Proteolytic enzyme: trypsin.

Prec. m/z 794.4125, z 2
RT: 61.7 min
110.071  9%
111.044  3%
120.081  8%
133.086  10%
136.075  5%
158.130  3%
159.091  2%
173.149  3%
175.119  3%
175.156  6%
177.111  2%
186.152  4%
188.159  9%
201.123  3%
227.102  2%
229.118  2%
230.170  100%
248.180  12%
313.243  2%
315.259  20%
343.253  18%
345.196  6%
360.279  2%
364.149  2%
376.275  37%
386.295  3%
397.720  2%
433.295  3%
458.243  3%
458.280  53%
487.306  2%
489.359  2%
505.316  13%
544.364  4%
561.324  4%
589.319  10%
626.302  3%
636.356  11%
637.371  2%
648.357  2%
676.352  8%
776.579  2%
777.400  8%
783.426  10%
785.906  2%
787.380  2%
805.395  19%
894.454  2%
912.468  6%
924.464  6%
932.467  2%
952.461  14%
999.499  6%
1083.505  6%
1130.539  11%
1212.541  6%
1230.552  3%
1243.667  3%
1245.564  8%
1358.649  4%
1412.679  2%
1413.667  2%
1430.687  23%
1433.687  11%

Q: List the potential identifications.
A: {"[TMT6plex]-IDMSEFMEK[TMT6plex]": 0.99}

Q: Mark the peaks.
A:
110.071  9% [none]
111.044  3% [none]
120.081  8% [imm(F)]
133.086  10% [none]
136.075  5% [none]
158.130  3% [none]
159.091  2% [none]
173.149  3% [none]
175.119  3% [none]
175.156  6% [none]
177.111  2% [none]
186.152  4% [none]
188.159  9% [none]
201.123  3% [none]
227.102  2% [none]
229.118  2% [none]
230.170  100% [intact tag]
248.180  12% [none]
313.243  2% [none]
315.259  20% [a1+]
343.253  18% [b1+]
345.196  6% [none]
360.279  2% [none]
364.149  2% [int SEF]
376.275  37% [y1+]
386.295  3% [none]
397.720  2% [none]
433.295  3% [none]
458.243  3% [none]
458.280  53% [b2+]
487.306  2% [y2-H2O+]
489.359  2% [none]
505.316  13% [y2+]
544.364  4% [none]
561.324  4% [a3+]
589.319  10% [b3+]
626.302  3% [none]
636.356  11% [y3+]
637.371  2% [none]
648.357  2% [a4+]
676.352  8% [b4+]
776.579  2% [none]
777.400  8% [a5+]
783.426  10% [y4+]
785.906  2% [none]
787.380  2% [b5-H2O+]
805.395  19% [b5+]
894.454  2% [y5-H2O+]
912.468  6% [y5+]
924.464  6% [a6+]
932.467  2% [none]
952.461  14% [b6+]
999.499  6% [y6+]
1083.505  6% [b7+]
1130.539  11% [y7+]
1212.541  6% [b8+]
1230.552  3% [none]
1243.667  3% [none]
1245.564  8% [y8+]
1358.649  4% [none]
1412.679  2% [none]
1413.667  2% [none]
1430.687  23% [none]
1433.687  11% [none]

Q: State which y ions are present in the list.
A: y1, y2, y3, y4, y5, y6, y7 and y8.